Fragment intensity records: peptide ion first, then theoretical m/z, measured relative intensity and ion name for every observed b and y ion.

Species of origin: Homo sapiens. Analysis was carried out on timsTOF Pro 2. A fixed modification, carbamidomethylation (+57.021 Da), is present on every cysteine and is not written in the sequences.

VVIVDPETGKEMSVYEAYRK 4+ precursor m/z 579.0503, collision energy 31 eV
* 312.228|17 = b3
* 415.214|40 = y6^2+
* 464.748|49 = y7^2+
* 466.277|35 = y3
* 508.264|36 = y8^2+
* 537.314|26 = y4
* 666.357|19 = y5
* 693.353|29 = b13^2+
* 702.353|43 = y11^2+
* 730.864|37 = y12^2+
* 781.388|28 = y13^2+
* 829.420|38 = y6
* 845.909|44 = y14^2+
* 894.435|100 = y15^2+
* 928.489|25 = y7
* 951.949|49 = y16^2+
* 1001.483|23 = y17^2+
* 1015.521|14 = y8
* 1058.025|33 = y18^2+
* 1146.561|35 = y9
* 1275.604|13 = y10

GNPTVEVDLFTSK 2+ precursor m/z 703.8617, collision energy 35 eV
* 234.145|19 = y2
* 269.124|7 = b3
* 335.193|24 = y3
* 370.172|29 = b4
* 469.241|30 = b5
* 482.261|29 = y4
* 595.345|25 = y5
* 598.283|21 = b6
* 697.352|3 = b7
* 710.372|54 = y6
* 809.440|44 = y7
* 812.378|11 = b8
* 925.463|10 = b9
* 938.483|100 = y8
* 1037.551|57 = y9
* 1072.531|3 = b10
* 1138.599|15 = y10
* 1235.652|25 = y11

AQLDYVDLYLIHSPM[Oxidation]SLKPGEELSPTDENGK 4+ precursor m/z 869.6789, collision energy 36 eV
* 313.187|80 = b3
* 380.677|78 = y7^2+
* 428.214|83 = b4
* 591.277|77 = b5
* 663.294|53 = y6
* 690.346|100 = b6
* 760.347|52 = y7
* 766.393|30 = b13^2+
* 1085.010|76 = y20^2+
* 1129.580|7 = b20^2+
* 1279.626|48 = y23^2+
* 1372.623|49 = y13

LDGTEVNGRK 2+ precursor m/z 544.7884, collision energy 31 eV
* 387.187|58 = b4
* 474.278|64 = y4
* 573.347|46 = y5
* 702.389|50 = y6
* 803.437|61 = y7
* 860.458|100 = y8
* 975.485|30 = y9

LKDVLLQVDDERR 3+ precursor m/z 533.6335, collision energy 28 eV
* 242.186|13 = b2
* 288.148|18 = y4^2+
* 357.213|13 = b3
* 395.196|27 = y6^2+
* 459.225|13 = y7^2+
* 460.263|7 = y3
* 515.767|28 = y8^2+
* 569.366|22 = b5
* 572.309|37 = y9^2+
* 575.290|9 = y4
* 621.844|34 = y10^2+
* 679.357|100 = y11^2+
* 682.450|13 = b6
* 743.405|29 = y12^2+